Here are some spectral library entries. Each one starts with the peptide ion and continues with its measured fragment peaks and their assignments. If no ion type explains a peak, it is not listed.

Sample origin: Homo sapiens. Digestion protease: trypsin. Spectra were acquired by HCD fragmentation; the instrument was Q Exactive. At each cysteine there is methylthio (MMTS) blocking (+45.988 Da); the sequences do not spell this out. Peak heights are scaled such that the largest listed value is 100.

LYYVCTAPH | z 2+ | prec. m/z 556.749
836.340[8] y7
673.277[7] y6
574.211[12] y5
440.218[4] b3
324.166[5] y3
277.155[23] b2
263.139[5] internal YV
253.129[59] y2
249.160[49] a2
235.144[13] internal YV-CO
235.118[16] y2-H2O
173.092[4] internal TA
156.077[12] y1
136.076[100] imm. Y
110.072[6] imm. H
86.097[68] imm. L/I
Match confidence: very strong